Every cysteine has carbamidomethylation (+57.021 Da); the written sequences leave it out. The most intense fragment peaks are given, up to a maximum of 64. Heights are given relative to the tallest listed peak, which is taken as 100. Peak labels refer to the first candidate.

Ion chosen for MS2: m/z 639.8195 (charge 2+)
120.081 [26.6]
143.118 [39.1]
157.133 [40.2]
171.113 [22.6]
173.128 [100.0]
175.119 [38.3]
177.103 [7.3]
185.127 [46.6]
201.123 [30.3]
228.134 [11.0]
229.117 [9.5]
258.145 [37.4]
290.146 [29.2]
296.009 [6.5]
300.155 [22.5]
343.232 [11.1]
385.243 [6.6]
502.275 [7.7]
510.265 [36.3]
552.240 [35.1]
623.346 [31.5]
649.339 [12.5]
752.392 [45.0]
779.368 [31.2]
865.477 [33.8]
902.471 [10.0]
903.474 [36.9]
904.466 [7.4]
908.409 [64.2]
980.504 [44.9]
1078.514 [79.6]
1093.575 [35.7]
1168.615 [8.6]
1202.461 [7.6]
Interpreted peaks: a2 at 173.128, y9 at 1078.514, y7 at 908.409, int. LG-CO at 143.118, y1 at 175.119, b3 at 258.145, y4 at 552.240, y6 at 779.368, b2 at 201.123, y2 at 290.146, immonium F at 120.081, int. LG at 171.113, int. GIE at 300.155, int. NI at 228.134
Best candidate: SLGIENIFDDR
Assignment confidence: secure
Not ruled out: -
Intensity explained: 56%
Backbone bonds with an ion: 7 of 10
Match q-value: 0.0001
Protein: UDP-N-acetylglucosamine 2-epimerase (RAM_45705, A0A9R0UE48)
Protein positions: 257-267
Taxon: Amycolatopsis mediterranei
Order not shown by the fragments: S1-L2, N6-I7, F8-D9
Probable co-eluting peptide: LALDLEIATYR (2+), giving b2 at 185.127, y4 at 510.265, y5 at 623.346, y6 at 752.392, y7 at 865.477, y8 at 980.504

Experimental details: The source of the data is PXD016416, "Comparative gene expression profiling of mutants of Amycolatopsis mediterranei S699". Organism of origin: Amycolatopsis mediterranei S699. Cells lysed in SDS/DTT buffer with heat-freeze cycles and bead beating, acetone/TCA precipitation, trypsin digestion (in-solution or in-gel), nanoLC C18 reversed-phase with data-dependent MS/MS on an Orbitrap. Experimental condition: material: cells. Protease: trypsin. What were the spectra measured on? Q Exactive.